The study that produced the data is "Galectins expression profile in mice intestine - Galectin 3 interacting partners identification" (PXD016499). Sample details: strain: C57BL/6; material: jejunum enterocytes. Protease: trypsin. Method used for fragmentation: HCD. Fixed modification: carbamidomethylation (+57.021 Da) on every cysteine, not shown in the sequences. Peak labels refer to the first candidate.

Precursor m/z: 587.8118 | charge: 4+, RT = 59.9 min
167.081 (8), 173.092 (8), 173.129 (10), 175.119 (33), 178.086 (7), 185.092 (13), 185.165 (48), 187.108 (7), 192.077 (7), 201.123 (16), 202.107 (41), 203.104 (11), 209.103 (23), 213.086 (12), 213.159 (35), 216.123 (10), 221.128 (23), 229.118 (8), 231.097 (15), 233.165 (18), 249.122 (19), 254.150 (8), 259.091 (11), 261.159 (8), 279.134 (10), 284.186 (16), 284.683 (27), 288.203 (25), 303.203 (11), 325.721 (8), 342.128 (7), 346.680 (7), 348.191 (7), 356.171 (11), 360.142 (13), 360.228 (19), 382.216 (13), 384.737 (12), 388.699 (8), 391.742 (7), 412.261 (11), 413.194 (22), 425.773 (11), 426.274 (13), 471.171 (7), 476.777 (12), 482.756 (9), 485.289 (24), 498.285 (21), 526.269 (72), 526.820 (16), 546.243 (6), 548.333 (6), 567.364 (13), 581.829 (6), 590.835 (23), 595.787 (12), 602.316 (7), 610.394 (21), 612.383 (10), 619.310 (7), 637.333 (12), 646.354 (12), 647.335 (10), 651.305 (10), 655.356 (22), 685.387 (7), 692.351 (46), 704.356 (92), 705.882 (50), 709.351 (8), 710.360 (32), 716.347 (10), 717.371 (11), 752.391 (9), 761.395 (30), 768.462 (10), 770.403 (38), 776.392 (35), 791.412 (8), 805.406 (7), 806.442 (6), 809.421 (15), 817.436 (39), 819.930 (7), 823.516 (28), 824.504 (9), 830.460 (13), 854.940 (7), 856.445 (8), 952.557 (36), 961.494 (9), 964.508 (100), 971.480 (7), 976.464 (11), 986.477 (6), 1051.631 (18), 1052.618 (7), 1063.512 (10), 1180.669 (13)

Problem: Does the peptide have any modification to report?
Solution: No, nothing to report.

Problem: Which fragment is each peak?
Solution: 209.10 b2+, 303.20 y3+, 342.13 internal ETE-H2O, 346.68 b7-H2O++, 356.17 b3+, 360.14 internal ETE, 412.26 y8++, 413.19 b4+, 476.78 y9++, 498.29 a5+, 526.27 b5+, 581.83 y11-H2O++, 590.84 y11++, 610.39 y6+, 646.35 y12-H2O++, 655.36 y12++, 692.35 b7-H2O+, 705.88 y13++, 710.36 b7+, 761.40 y14-H2O++, 770.40 y14++, 791.41 b8-H2O+, 809.42 b8+, 819.93 y15++, 823.52 y8+, 854.94 y16-NH3++, 952.56 y9+, 1051.63 y10+, 1180.67 y11+

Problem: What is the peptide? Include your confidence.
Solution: AHFGLPSVETEEVEGRPPIGVK 99%

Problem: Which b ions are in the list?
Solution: b2, b3, b4, b5, b7 and b8.

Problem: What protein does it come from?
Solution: AP-1 complex subunit mu-2 (Ap1m2, Q9WVP1), residues 358 to 379.

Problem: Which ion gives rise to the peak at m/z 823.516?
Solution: Ion y8+ is the peak at m/z 823.516: the last 8 residues (GRPPIGVK), charge 1+.

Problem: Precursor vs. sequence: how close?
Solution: Error in ppm: +0.4 (calculated m/z 587.8116).